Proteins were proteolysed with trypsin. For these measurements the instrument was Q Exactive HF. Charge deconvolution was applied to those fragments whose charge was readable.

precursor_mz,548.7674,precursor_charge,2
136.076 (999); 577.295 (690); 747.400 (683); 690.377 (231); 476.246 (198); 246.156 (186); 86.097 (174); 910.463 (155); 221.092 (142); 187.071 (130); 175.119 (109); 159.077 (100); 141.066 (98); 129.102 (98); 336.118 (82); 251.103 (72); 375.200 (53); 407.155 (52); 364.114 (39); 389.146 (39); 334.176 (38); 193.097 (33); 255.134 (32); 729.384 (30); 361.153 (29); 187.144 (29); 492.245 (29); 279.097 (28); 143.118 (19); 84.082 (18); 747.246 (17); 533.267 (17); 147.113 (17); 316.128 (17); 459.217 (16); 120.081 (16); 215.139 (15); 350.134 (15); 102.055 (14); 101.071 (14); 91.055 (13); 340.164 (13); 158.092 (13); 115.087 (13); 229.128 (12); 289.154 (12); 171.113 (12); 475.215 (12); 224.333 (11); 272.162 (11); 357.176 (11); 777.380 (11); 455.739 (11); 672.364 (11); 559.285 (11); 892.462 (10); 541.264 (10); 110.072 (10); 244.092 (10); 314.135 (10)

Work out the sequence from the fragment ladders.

The precursor's neutral mass is 1095.520 Da, given m/z 548.7674 and charge 2+.

y series, C-terminal end first, starting from the mass of water plus a proton (19.018):
y1 175.119: +156.101 = R
y2 246.156: +71.037 = A
y3 375.200: +129.044 = E
y4 476.246: +101.046 = T
y5 577.295: +101.049 = T
y6 690.377: +113.082 = L/I
y7 747.400: +57.023 = G
y8 910.463: +163.063 = Y
MH+ exceeds the last y ion by 186.06, corresponding to a gap that could be W, or A + D, or E + G

b series (read from the N-terminus; start 1.007, a proton):
b? 187.071: +186.064 = a gap that could be W, or A + D, or E + G
b? 350.134: +163.063 = Y
b? 407.155: +57.021 = G

Together the steps give [gap 186.064]YGLTTEAR, with each open stretch written as its mass. L = Leu or Ile.

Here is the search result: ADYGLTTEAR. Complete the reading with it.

- AD: calculated 186.064, observed 186.064
Whole peptide: calculated 1095.520 Da, measured 1095.520.

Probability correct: 99%
Labelled peaks: Imm-L/I = 86.097, Imm-E = 102.055, Imm-Y = 136.076, GL-28 internal = 143.118, y1-17 = 158.092, a2 = 159.077, GL internal = 171.113, y1 = 175.119, b2 = 187.071, LT-28 internal = 187.144, YG-28 internal = 193.097, LT internal = 215.139, YG internal = 221.092, y2-17 = 229.128, y2 = 246.156, DY-28 internal = 251.103, GLT internal = 272.162, DY internal = 279.097, y5^2 = 289.154, YGL internal = 334.176, DYG internal = 336.118, b3 = 350.134, y3 = 375.200, b4-18 = 389.146, b4 = 407.155, y8^2 = 455.739, y4-17 = 459.217, y4 = 476.246, y5-18 = 559.285, y5 = 577.295, y6-18 = 672.364, y6 = 690.377, y7-18 = 729.384, y7 = 747.400, y8 = 910.463